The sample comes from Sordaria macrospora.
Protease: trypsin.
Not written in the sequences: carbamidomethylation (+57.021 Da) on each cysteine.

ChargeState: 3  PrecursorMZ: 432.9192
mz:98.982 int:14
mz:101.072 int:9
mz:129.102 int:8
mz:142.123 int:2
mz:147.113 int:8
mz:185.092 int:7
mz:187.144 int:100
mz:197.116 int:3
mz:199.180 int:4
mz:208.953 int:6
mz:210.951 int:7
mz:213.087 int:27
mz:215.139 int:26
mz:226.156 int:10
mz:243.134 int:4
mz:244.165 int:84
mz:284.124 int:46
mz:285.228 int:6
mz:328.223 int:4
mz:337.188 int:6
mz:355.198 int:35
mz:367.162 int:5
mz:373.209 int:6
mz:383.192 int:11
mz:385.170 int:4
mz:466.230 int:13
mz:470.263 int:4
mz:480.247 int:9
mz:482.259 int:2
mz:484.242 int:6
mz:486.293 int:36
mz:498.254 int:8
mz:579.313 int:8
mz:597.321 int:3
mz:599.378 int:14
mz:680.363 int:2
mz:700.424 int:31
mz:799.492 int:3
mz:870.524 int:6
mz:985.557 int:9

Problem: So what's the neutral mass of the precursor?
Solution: 1295.736 Da, obtained as 3 × (m/z − 1.00728).

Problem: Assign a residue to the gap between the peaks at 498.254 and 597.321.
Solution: The two peaks differ by 99.067; this matches valine (V), residue mass 99.068.

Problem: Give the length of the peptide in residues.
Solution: 12 residues long.

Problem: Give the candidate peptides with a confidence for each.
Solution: TLPDAVTIIEPK, probability 99%

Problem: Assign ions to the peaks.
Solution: y1-H2O 129.102; y1 147.113; internal-PD-CO 185.092; a2 187.144; internal-PD 213.087; b2 215.139; y2-H2O 226.156; internal-IE 243.134; y2 244.165; internal-PDA 284.124; internal-TII 328.223; y3-H2O 355.198; y3 373.209; internal-PDAV 383.192; a5 470.263; b5-H2O 480.247; internal-PDAVT 484.242; y4 486.293; b5 498.254; b6-H2O 579.313; b6 597.321; y5 599.378; b7-H2O 680.363; y6 700.424; y7 799.492; y8 870.524; y9 985.557

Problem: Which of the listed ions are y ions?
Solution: y1, y2, y3, y4, y5, y6, y7, y8 and y9.

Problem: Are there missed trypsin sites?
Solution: None.